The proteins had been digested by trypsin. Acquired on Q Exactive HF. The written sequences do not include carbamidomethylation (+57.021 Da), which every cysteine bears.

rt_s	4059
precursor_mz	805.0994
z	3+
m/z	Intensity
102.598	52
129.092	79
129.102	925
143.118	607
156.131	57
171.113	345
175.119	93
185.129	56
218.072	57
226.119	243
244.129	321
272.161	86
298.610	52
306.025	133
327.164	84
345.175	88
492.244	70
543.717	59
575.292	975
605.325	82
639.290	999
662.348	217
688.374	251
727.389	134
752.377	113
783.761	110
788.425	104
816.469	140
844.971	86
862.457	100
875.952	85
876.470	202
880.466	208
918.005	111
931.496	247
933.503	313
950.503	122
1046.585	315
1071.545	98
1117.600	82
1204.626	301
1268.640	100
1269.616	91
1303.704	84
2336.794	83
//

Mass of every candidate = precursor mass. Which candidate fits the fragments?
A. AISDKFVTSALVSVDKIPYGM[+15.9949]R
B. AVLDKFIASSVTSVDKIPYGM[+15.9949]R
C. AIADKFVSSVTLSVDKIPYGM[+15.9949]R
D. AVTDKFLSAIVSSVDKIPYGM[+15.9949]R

D, which is AVTDKFLSAIVSSVDKIPYGM[+15.9949]R. Ion types: b and y; matched: 10 for A, 6 for B, 6 for C and 12 for D.

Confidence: confident, 99%
Identified fragments:
y5	639.290
y5-CH4SO	575.292
a2	143.118
b2	171.113
int(DK)	244.129
b10	1046.585
b9	933.503
y11-CH4SO	1204.626
y6-CH4SO	688.374
y8-CH4SO	931.496
b6	662.348
y7	880.466
y16++	876.470
y7-CH4SO	816.469
y6	752.377
prec-CH4SO+++	783.761
y11	1268.640
b8	862.457
y1	175.119
int(TDK)	345.175
b3	272.161
int(TDK-H2O)	327.164
y12-CH4SO	1303.704
y10-CH4SO	1117.600
int(TDKF)	492.244
int(AI)	185.129